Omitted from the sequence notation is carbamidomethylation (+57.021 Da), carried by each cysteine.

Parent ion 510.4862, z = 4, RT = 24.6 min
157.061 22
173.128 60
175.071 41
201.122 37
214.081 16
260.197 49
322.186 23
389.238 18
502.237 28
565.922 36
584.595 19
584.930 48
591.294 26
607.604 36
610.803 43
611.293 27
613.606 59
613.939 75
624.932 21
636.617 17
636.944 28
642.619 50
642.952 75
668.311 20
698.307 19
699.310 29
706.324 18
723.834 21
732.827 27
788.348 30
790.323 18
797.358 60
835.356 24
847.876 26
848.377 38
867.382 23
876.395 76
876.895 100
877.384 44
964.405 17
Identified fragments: 260.197 = y2, 389.238 = y3, 591.294 = y5, 706.324 = y6, 835.356 = y7, 964.405 = y8, 610.803 = y10 2+, 668.311 = y11 2+, 732.827 = y12 2+, 797.358 = y13 2+, 847.876 = y14 2+, 876.395 = y15 2+, 584.595 = y15 3+, 613.606 = y16 3+, 642.619 = y17 3+, 201.122 = b2, 723.834 = y12-H2O 2+, 788.348 = y13-H2O 2+, 867.382 = y15-H2O 2+, 173.128 = a2, 157.061 = internal SS-H2O, 175.071 = internal SS, 613.939 = y16 3+ 13C, 642.952 = y17 3+ 13C, 848.377 = y14 2+ 13C, 876.895 = y15 2+ 13C
Peptide: LSSGTEEDKKEEDSDEIK (prob. 99%)
Modifications: none; Elemental formula: C82H135N21O39; Theoretical neutral mass: 2037.9226 Da; Precursor mass error: -3.4 ppm; Explained intensity: 73%; Taxon: Cricetulus griseus

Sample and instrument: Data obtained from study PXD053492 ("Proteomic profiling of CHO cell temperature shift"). Taxon: Cricetulus griseus. Recorded for this sample: strain: CHO-K1 (monoclonal antibody producing); material: cells; medium: SFM-II; treatment: 37 °C (no shift). The proteins had been digested by trypsin. The fragmentation method was HCD, and the measurements were made on Orbitrap Eclipse.